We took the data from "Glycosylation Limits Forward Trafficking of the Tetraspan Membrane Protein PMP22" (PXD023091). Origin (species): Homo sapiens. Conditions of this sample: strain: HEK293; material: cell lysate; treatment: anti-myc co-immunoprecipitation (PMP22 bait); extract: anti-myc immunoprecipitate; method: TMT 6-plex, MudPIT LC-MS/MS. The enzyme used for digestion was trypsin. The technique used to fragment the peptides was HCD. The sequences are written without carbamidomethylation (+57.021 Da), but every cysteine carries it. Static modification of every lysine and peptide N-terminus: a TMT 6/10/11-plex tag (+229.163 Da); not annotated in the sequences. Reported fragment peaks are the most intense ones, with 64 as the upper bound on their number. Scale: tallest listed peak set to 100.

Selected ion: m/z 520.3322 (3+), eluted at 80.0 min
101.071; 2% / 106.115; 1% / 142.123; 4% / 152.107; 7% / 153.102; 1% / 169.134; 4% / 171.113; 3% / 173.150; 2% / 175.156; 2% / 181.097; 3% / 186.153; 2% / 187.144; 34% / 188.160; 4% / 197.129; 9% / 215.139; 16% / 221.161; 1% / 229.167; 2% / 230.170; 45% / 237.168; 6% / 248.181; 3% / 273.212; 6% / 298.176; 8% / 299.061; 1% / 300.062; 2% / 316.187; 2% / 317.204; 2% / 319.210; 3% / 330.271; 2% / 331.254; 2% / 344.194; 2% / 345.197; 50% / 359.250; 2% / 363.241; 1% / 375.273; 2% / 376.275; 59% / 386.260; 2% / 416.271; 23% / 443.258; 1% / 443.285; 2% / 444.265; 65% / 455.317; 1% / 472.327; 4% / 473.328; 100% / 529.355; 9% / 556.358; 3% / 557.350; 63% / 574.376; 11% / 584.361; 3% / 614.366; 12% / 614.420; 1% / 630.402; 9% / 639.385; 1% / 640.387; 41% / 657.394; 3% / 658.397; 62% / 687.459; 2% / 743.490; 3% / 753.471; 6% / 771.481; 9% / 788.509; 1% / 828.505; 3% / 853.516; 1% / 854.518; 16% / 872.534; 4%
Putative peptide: DVLTITLTPK, probability 99%
Mods: only the fixed ones; Calculated mass: 1557.9747 Da; Cleavages seen: 9 of 9; Neutral mass: 1557.975 Da; Stretches of unproven order: none
Identified fragments:
101.071; 2% "unassigned" / 106.115; 1% "unassigned" / 142.123; 4% "unassigned" / 152.107; 7% "unassigned" / 153.102; 1% "unassigned" / 169.134; 4% "unassigned" / 171.113; 3% "unassigned" / 173.150; 2% "unassigned" / 175.156; 2% "unassigned" / 181.097; 3% "unassigned" / 186.153; 2% "unassigned" / 187.144; 34% "internal LT-CO" / 188.160; 4% "unassigned" / 197.129; 9% "internal LT-H2O" / 215.139; 16% "internal LT" / 221.161; 1% "unassigned" / 229.167; 2% "unassigned" / 230.170; 45% "whole tag" / 237.168; 6% "y2++" / 248.181; 3% "unassigned" / 273.212; 6% "unassigned" / 298.176; 8% "internal TIT-H2O" / 299.061; 1% "unassigned" / 300.062; 2% "unassigned" / 316.187; 2% "internal TIT" / 317.204; 2% "a1" / 319.210; 3% "unassigned" / 330.271; 2% "unassigned" / 331.254; 2% "unassigned" / 344.194; 2% "unassigned" / 345.197; 50% "b1" / 359.250; 2% "y1-NH3" / 363.241; 1% "unassigned" / 375.273; 2% "unassigned" / 376.275; 59% "y1" / 386.260; 2% "unassigned" / 416.271; 23% "a2" / 443.258; 1% "unassigned" / 443.285; 2% "unassigned" / 444.265; 65% "b2" / 455.317; 1% "y2-H2O" / 472.327; 4% "unassigned" / 473.328; 100% "y2" / 529.355; 9% "a3" / 556.358; 3% "unassigned" / 557.350; 63% "b3" / 574.376; 11% "y3" / 584.361; 3% "unassigned" / 614.366; 12% "unassigned" / 614.420; 1% "unassigned" / 630.402; 9% "a4" / 639.385; 1% "unassigned" / 640.387; 41% "b4-H2O" / 657.394; 3% "unassigned" / 658.397; 62% "b4" / 687.459; 2% "y4" / 743.490; 3% "a5" / 753.471; 6% "b5-H2O" / 771.481; 9% "b5" / 788.509; 1% "y5" / 828.505; 3% "unassigned" / 853.516; 1% "unassigned" / 854.518; 16% "b6-H2O" / 872.534; 4% "b6"